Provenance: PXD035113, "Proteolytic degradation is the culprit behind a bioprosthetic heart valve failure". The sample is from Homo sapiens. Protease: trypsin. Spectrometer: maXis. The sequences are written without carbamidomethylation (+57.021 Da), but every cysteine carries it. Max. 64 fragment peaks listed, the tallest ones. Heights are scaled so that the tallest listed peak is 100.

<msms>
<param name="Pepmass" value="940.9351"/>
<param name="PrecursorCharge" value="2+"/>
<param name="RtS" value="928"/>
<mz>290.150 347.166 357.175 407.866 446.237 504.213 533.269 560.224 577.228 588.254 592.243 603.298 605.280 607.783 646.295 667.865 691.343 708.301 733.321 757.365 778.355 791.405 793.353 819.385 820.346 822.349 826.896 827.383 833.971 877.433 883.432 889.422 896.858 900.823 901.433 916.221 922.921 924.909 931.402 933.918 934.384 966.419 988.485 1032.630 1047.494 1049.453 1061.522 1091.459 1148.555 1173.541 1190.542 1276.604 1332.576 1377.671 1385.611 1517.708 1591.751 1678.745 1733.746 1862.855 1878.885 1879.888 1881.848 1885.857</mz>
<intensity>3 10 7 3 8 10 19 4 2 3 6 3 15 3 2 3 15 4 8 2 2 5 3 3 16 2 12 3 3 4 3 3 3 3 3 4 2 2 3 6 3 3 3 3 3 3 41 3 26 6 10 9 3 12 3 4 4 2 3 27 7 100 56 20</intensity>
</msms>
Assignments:
  1061.522 y11
  1148.555 y12
  533.269 y5
  820.346 b7
  691.343 y7
  1377.671 y14
  826.896 y16++
  347.166 y3
  1190.542 b11
  504.213 b4
  1276.604 y13
  733.321 b6
  446.237 y4
  357.175 b3
  1591.751 b16
  1517.708 b15-NH3
  877.433 y9
  290.150 y2
  1091.459 b10
  883.432 y17++
Peptide: DIQM[Oxidation]TQSPSSVSASVGDR
Assignment confidence: confident
Formula: C74H125N23O32S
Calculated monoisotopic mass: 1879.8582 Da
Precursor error: -1.3 ppm
Matched intensity: 40%
Bonds covered: 14 of 17
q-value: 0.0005
Precursor neutral mass: 1879.856 Da
Termini: one end was not made by the enzyme
Residues the ladder does not order: P8-S9, S12-A13, D17-R18